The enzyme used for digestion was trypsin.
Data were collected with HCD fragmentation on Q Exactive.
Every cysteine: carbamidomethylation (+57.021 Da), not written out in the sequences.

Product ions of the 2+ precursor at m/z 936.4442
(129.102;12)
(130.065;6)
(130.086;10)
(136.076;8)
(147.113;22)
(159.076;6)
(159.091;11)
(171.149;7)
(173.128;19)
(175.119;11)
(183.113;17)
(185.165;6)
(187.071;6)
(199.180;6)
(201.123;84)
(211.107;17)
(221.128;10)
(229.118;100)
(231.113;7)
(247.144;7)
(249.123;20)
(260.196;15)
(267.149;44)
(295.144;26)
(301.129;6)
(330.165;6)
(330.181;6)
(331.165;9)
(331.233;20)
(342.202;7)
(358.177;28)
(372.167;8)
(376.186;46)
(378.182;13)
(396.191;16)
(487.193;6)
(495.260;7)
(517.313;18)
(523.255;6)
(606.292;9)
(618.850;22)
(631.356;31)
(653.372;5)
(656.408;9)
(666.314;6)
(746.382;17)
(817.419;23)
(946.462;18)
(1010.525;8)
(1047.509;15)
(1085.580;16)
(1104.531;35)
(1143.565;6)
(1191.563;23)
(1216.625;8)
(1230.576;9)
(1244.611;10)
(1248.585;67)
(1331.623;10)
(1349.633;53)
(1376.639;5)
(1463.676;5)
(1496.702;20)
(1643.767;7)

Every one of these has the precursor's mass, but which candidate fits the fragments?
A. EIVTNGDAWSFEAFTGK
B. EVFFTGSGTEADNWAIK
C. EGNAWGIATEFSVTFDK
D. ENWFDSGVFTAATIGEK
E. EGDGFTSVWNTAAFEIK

B.

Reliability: high, 99%
Ion assignments:
129.102  y1-H2O
130.086  y1-NH3
147.113  y1
159.076  int TG
159.091  W immonium
187.071  int AD
201.123  a2
211.107  b2-H2O
221.128  int FT-CO
229.118  b2
231.113  int FT-H2O
247.144  int VF
249.123  int FT
260.196  y2
267.149  int FF-CO
295.144  int FF
301.129  int NW
331.233  y3
358.177  b3-H2O
372.167  int NWA
376.186  b3
378.182  int FFT-H2O
396.191  int FFT
487.193  int ADNW
495.260  a4
517.313  y4
523.255  b4
606.292  b5-H2O
631.356  y5
666.314  y13-H2O²⁺
746.382  y6
817.419  y7
946.462  y8
1047.509  y9
1104.531  y10
1191.563  y11
1230.576  y12-H2O
1248.585  y12
1331.623  y13-H2O
1349.633  y13
1496.702  y14
1643.767  y15